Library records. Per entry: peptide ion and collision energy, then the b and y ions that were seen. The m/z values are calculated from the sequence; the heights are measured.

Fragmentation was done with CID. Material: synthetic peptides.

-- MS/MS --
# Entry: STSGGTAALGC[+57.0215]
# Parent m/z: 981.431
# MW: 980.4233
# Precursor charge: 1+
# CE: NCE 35
Ion m/z | Height | label
349.154 | 2 | y3
420.191 | 7 | y4
491.228 | 18 | y5
562.247 | 13 | b7
592.276 | 7 | y6
633.284 | 31 | b8
649.297 | 7 | y7
706.319 | 24 | y8
746.368 | 100 | b9
793.351 | 76 | y9
803.389 | 58 | b10

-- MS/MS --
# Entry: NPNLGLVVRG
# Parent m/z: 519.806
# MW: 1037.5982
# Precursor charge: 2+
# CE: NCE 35
Ion m/z | Height | label
212.103 | 9 | b2
232.140 | 7 | y2
300.695 | 1 | y6(2+)
326.146 | 6 | b3
331.209 | 16 | y3
357.237 | 1 | y7(2+)
414.259 | 12 | y8(2+)
430.277 | 25 | y4
439.230 | 31 | b4
462.785 | 75 | y9(2+)
482.290 | 35 | b9(2+)
496.251 | 10 | b5
543.361 | 10 | y5
600.383 | 100 | y6
609.336 | 8 | b6
708.404 | 7 | b7
713.467 | 31 | y7
807.472 | 5 | b8
827.510 | 12 | y8

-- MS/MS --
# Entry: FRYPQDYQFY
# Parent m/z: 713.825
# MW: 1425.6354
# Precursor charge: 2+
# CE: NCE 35
Ion m/z | Height | label
304.177 | 6 | b2
329.150 | 17 | y2
457.208 | 3 | y3
467.240 | 7 | b3
485.725 | 2 | b7(2+)
549.754 | 13 | b8(2+)
620.271 | 3 | y4
623.288 | 100 | b9(2+)
692.352 | 10 | b5
807.378 | 9 | b6
960.410 | 6 | y7
970.442 | 14 | b7
1098.500 | 33 | b8
1123.473 | 9 | y8
1245.569 | 4 | b9

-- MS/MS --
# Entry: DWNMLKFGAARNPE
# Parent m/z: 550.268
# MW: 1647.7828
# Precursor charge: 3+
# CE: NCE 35
Ion m/z | Height | label
245.113 | 9 | y2
293.651 | 2 | y5(2+)
302.114 | 25 | b2
329.169 | 5 | y6(2+)
357.680 | 6 | y7(2+)
359.156 | 3 | y3
394.692 | 2 | b6(2+)
416.156 | 12 | b3
431.214 | 11 | y8(2+)
468.226 | 3 | b7(2+)
495.262 | 10 | y9(2+)
496.737 | 6 | b8(2+)
515.257 | 10 | y4
532.255 | 19 | b9(2+)
567.774 | 2 | b10(2+)
586.294 | 18 | y5
617.324 | 32 | y11(2+)
645.824 | 3 | b11(2+)
657.331 | 10 | y6
660.281 | 8 | b5
674.346 | 100 | y12(2+)
702.846 | 25 | b12(2+)
714.353 | 8 | y7
751.372 | 11 | b13(2+)
788.376 | 3 | b6
861.421 | 9 | y8
935.444 | 6 | b7
992.466 | 1 | b8

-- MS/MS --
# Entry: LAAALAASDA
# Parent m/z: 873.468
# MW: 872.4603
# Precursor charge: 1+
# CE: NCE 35
Ion m/z | Height | label
327.203 | 5 | b4
434.188 | 2 | y5
440.287 | 14 | b5
511.324 | 35 | b6
547.272 | 7 | y6
582.361 | 54 | b7
618.309 | 5 | y7
669.393 | 26 | b8
689.346 | 6 | y8
784.420 | 100 | b9

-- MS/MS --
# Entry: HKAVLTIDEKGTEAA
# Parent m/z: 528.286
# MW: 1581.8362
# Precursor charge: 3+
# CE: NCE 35
Ion m/z | Height | label
161.092 | 3 | y2
275.179 | 2 | b5(2+)
325.703 | 4 | b6(2+)
382.245 | 24 | b7(2+)
410.688 | 2 | y8(2+)
436.267 | 4 | b4
439.758 | 23 | b8(2+)
448.204 | 6 | y5
467.230 | 10 | y9(2+)
504.280 | 9 | b9(2+)
517.754 | 3 | y10(2+)
549.351 | 9 | b5
568.327 | 9 | b10(2+)
574.296 | 1 | y11(2+)
576.299 | 4 | y6
596.838 | 3 | b11(2+)
647.362 | 11 | b12(2+)
650.398 | 11 | b6
705.341 | 9 | y7
711.883 | 90 | b13(2+)
747.402 | 100 | b14(2+)
763.482 | 4 | b7
820.368 | 35 | y8
878.509 | 2 | b8
933.452 | 6 | y9
1007.552 | 1 | b9
1034.500 | 2 | y10

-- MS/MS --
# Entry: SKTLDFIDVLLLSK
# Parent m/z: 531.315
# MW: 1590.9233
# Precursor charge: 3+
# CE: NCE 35
Ion m/z | Height | label
174.118 | 1 | y3(2+)
215.637 | 5 | b4(2+)
216.134 | 5 | b2
230.660 | 2 | y4(2+)
234.145 | 21 | y2
273.150 | 2 | b5(2+)
287.202 | 7 | y5(2+)
317.182 | 2 | b3
336.736 | 11 | y6(2+)
347.229 | 48 | y3
394.250 | 31 | y7(2+)
403.226 | 50 | b7(2+)
430.266 | 4 | b4
450.792 | 9 | y8(2+)
460.313 | 100 | y4
510.274 | 53 | b9(2+)
545.293 | 17 | b5
566.816 | 68 | b10(2+)
573.397 | 69 | y5
623.358 | 52 | b11(2+)
672.465 | 27 | y6
679.900 | 36 | b12(2+)
688.905 | 2 | y12(2+)
692.361 | 54 | b6
723.416 | 35 | b13(2+)
787.492 | 79 | y7
805.445 | 18 | b7
900.576 | 4 | y8
920.472 | 25 | b8
1019.541 | 22 | b9
1132.625 | 9 | b10
1245.709 | 1 | b11

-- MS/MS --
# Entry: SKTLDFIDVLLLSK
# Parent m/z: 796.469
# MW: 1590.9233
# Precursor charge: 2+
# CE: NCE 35
Ion m/z | Height | label
234.145 | 3 | y2
317.182 | 5 | b3
347.229 | 7 | y3
403.226 | 1 | b7(2+)
430.266 | 5 | b4
460.313 | 11 | y4
460.740 | 3 | b8(2+)
510.274 | 5 | b9(2+)
545.293 | 25 | b5
566.816 | 3 | b10(2+)
573.397 | 13 | y5
623.358 | 3 | b11(2+)
638.382 | 2 | y11(2+)
672.465 | 17 | y6
679.900 | 3 | b12(2+)
692.361 | 7 | b6
723.416 | 4 | b13(2+)
752.953 | 12 | y13(2+)
787.492 | 100 | y7
805.445 | 5 | b7
900.576 | 23 | y8
920.472 | 14 | b8
1019.541 | 4 | b9
1047.645 | 47 | y9
1132.625 | 12 | b10
1162.672 | 31 | y10
1245.709 | 12 | b11
1275.756 | 21 | y11
1358.793 | 22 | b12
1376.804 | 40 | y12
1445.825 | 5 | b13

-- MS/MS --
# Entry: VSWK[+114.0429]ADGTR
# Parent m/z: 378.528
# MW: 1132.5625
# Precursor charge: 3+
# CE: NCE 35
Ion m/z | Height | label
175.119 | 2 | y1
187.108 | 33 | b2
224.611 | 10 | y4(2+)
260.130 | 13 | y5(2+)
276.167 | 7 | y2
308.166 | 68 | b4(2+)
333.188 | 57 | y3
343.685 | 57 | b5(2+)
373.187 | 2 | b3
401.198 | 43 | b6(2+)
429.709 | 11 | b7(2+)
448.215 | 71 | y4
474.238 | 100 | y7(2+)
517.754 | 52 | y8(2+)
519.252 | 57 | y5
615.325 | 19 | b4
686.362 | 8 | b5

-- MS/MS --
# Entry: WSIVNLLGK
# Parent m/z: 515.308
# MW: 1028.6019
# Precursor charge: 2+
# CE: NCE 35
Ion m/z | Height | label
204.134 | 22 | y2
272.676 | 1 | y5(2+)
274.119 | 29 | b2
317.218 | 11 | y3
378.753 | 4 | y7(2+)
387.203 | 6 | b3
422.269 | 2 | y8(2+)
430.302 | 8 | y4
486.271 | 10 | b4
544.345 | 33 | y5
600.314 | 1 | b5
643.414 | 72 | y6
713.398 | 2 | b6
756.498 | 100 | y7
826.482 | 12 | b7
843.530 | 29 | y8
883.504 | 3 | b8

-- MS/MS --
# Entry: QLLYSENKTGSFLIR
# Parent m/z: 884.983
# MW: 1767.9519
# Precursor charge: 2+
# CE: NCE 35
Ion m/z | Height | label
355.234 | 12 | b3
626.338 | 25 | y11(2+)
692.409 | 38 | y6
707.870 | 38 | y12(2+)
764.412 | 100 | y13(2+)
793.457 | 75 | y7
820.954 | 38 | y14(2+)
921.552 | 25 | y8
1035.595 | 50 | y9
1164.637 | 25 | y10
1251.669 | 62 | y11
1414.733 | 38 | y12

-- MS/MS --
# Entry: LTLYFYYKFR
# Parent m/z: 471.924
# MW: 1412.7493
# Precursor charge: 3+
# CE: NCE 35
Ion m/z | Height | label
215.139 | 8 | b2
462.242 | 3 | y6(2+)
543.774 | 9 | y7(2+)
600.316 | 100 | y8(2+)
650.840 | 14 | y9(2+)

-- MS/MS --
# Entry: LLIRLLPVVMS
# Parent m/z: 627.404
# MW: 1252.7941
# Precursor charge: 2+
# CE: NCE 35
Ion m/z | Height | label
227.175 | 2 | b2
237.090 | 14 | y2
336.159 | 5 | y3
435.227 | 1 | y4
459.829 | 3 | b8(2+)
496.361 | 6 | b4
509.363 | 44 | b9(2+)
514.320 | 6 | y9(2+)
532.280 | 87 | y5
570.862 | 3 | y10(2+)
574.883 | 71 | b10(2+)
609.445 | 19 | b5
645.364 | 3 | y6
722.529 | 100 | b6
758.448 | 1 | y7
819.581 | 1 | b7
914.549 | 2 | y8
918.650 | 19 | b8
1017.718 | 72 | b9
1027.633 | 3 | y9